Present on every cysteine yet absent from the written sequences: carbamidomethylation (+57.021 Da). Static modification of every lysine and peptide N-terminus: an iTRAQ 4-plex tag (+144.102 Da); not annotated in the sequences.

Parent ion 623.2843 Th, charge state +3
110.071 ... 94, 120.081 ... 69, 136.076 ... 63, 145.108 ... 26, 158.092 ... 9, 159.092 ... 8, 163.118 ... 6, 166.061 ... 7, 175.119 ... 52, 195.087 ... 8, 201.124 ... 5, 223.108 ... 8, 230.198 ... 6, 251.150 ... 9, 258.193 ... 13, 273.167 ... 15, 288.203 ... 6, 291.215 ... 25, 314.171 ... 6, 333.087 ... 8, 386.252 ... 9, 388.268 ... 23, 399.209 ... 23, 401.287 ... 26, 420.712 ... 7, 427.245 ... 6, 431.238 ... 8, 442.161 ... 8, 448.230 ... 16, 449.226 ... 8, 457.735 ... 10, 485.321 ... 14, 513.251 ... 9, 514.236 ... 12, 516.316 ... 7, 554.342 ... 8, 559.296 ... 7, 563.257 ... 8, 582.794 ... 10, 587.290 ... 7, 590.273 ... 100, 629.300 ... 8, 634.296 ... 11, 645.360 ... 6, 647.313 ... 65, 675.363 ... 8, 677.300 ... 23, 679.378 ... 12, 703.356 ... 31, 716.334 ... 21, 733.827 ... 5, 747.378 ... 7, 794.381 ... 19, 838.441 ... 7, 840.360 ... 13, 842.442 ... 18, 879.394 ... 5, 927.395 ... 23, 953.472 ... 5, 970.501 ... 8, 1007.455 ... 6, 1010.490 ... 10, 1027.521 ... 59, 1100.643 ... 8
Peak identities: 175.119 [y1 +R] | 399.209 [y3 +SH] | 514.236 [y4 +D] | 677.300 [y5 +Y] | 840.360 [y6 +Y] | 927.395 [y7 +S] | 273.167 [b1 +Q] | 431.238 [b3 +SA] | 647.313 [b5 +TD] | 794.381 [b6 +F] | 158.092 [y1-17] | 629.300 [b5-18] | 442.161 [internal YYD] | 110.071 [H immonium] | 120.081 [F immonium] | 136.076 [Y immonium] | 145.108 [intact tag]
Interpretation: QSATDFFSYYDSHR (confident, 99%)
Formula: C81[13C]3H114N21[15N]O27
Calculated monoisotopic mass: 1866.8295 Da
Error: +0.9 ppm
Cleavages seen: 10 of 13
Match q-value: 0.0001
Protein: MKIAA0225 protein (Nup205, Q6ZQG1)
Protein's organism: Mus musculus
Precursor neutral mass: 1866.831 Da
Order not fixed by the main ion series: S2-A3, T4-D5, S12-H13

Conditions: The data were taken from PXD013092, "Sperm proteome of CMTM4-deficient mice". The biological source of the sample is Mus musculus. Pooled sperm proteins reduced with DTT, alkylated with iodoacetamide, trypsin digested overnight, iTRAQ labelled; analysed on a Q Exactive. Experimental condition: material: sperm; itraq mix: Cmtm4 knockout and wild type. Protease used: trypsin. Mass spectrometer used: Q Exactive.